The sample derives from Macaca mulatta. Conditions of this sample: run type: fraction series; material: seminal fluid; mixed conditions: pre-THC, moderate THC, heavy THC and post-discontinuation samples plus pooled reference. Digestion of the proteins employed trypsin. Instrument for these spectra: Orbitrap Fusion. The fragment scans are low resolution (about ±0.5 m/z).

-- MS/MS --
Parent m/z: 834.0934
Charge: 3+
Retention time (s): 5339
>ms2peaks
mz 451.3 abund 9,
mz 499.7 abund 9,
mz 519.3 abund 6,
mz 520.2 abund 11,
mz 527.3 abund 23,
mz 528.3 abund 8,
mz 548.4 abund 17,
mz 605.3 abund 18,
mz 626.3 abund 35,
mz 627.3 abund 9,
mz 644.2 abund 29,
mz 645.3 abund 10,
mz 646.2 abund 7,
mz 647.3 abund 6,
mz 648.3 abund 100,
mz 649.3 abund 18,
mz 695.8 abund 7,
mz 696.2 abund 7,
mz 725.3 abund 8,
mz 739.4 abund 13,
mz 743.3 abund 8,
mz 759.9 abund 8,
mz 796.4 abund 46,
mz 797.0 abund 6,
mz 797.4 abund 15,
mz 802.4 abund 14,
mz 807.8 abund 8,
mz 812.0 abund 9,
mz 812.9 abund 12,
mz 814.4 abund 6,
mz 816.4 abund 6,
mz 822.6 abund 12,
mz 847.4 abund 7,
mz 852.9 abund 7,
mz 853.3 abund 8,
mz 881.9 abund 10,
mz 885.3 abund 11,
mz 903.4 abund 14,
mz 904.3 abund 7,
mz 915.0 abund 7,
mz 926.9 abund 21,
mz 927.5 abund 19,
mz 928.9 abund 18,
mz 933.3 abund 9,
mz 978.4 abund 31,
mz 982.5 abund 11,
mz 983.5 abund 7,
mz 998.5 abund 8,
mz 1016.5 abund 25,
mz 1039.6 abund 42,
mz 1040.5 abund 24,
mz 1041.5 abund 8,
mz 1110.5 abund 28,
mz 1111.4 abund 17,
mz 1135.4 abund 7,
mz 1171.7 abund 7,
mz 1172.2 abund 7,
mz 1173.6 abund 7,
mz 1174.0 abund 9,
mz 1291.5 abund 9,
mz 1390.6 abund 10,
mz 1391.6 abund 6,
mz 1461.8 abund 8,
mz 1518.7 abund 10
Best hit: (tmtpro)-DVEPGTLC(cam)DVAGWGIVSHAGR
Assignment confidence: 0.99
Elemental formula: C102[13C]7H171N29[15N]2O34S
Monoisotopic mass: 2499.2501 Da
From protein: Complement factor D (CFD, F6YBP7)
Organism: Macaca mulatta
Order not shown by the fragments: D1-V2, P4-G5, C8-D9, S17-R21
Matched peaks: b2 = 519.3 | y10^2 = 520.2 | y5 = 527.3 | y5 iso1 = 528.3 | y12^2 = 605.3 | y6 = 626.3 | y6 iso1 = 627.3 | b3 = 648.3 | b3 iso1 = 649.3 | b10^2 = 695.8 | y7 = 739.4 | y14^2 = 743.3 | b12^2 = 759.9 | y8 = 796.4 | b5 = 802.4 | b13^2 = 853.3 | b6-H2O = 885.3 | b6 = 903.4 | b6 iso1 = 904.3 | y18^2 = 926.9 | b15-H2O^2 = 928.9 | b16-H2O^2 = 978.4 | y9 = 982.5 | y9 iso1 = 983.5 | b7-H2O = 998.5 | b7 = 1016.5 | y10 = 1039.6 | y10 iso1 = 1040.5 | y11 = 1110.5 | y11 iso1 = 1111.4 | b9 = 1291.5 | b10 = 1390.6 | b10 iso1 = 1391.6 | b11 = 1461.8 | b12 = 1518.7